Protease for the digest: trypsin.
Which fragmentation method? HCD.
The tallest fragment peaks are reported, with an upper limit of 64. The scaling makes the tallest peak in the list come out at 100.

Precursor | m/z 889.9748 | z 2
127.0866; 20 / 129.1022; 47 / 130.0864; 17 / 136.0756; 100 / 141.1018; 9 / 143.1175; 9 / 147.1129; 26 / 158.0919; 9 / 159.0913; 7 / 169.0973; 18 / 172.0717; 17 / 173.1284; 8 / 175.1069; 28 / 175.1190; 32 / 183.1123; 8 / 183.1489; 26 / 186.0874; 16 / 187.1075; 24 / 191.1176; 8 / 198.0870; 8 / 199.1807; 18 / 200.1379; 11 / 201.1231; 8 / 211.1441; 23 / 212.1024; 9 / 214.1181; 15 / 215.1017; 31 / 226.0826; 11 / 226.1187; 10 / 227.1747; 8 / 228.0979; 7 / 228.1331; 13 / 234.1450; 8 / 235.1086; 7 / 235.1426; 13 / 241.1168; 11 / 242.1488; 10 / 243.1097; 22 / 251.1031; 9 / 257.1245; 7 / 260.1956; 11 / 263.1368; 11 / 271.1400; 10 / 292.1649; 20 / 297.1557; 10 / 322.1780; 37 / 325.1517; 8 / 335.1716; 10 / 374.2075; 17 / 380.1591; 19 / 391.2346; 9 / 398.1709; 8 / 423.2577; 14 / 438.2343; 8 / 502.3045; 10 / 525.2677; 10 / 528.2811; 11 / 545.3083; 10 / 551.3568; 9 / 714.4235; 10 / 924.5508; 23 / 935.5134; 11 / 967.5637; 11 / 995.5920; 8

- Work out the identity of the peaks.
  y1 at 147.1129 | y2 at 260.1956 | y3 at 423.2577 | y4 at 551.3568 | y5 at 714.4235 | y7 at 924.5508 | y8 at 995.5920 | b2 at 215.1017 | y1-H2O at 129.1022 | y1-NH3 at 130.0864 | a2 at 187.1075 | int NAA at 257.1245 | int VNG at 271.1400 | int PLY at 374.2075 | int PLYK at 502.3045 | imm. Y at 136.0756

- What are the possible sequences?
  VDVNGNNAAPLYKYLK - confident

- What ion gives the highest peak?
  Peak at m/z 136.0756, assigned imm. Y: the immonium ion of tyrosine.

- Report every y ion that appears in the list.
  y1, y2, y3, y4, y5, y7 and y8.